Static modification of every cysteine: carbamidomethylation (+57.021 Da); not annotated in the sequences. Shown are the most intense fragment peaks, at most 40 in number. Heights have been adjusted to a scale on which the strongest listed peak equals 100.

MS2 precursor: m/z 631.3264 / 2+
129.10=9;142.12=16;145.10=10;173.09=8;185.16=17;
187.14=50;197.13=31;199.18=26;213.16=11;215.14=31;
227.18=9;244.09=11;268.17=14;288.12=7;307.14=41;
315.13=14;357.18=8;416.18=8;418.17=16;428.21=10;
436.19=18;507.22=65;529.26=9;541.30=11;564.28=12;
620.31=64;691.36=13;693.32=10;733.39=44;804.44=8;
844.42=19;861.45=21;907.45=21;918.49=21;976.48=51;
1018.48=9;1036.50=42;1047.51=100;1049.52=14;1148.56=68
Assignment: ITADQLLAECK, 99%
Error: -0.1 ppm; Bonds covered: 9 of 10; Neutral mass: 1260.638 Da
Peak identities: 129.10 is y1-H2O | 145.10 is internal TA-CO | 173.09 is internal TA | 187.14 is a2 | 197.13 is b2-H2O | 199.18 is internal LL-CO | 215.14 is b2 | 227.18 is internal LL | 244.09 is internal DQ | 268.17 is b3-H2O | 288.12 is internal TAD | 307.14 is y2 | 315.13 is internal ADQ | 357.18 is internal DQL | 416.18 is internal TADQ | 418.17 is y3-H2O | 428.21 is internal ADQL | 436.19 is y3 | 507.22 is y4 | 529.26 is b5 | 620.31 is y5 | 733.39 is y6 | 844.42 is y7-NH3 | 861.45 is y7 | 976.48 is y8 | 1047.51 is y9 | 1148.56 is y10

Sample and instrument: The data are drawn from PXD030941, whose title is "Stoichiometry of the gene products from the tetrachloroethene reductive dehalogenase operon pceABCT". Digestion was done with trypsin. The data come from Orbitrap Exploris 480.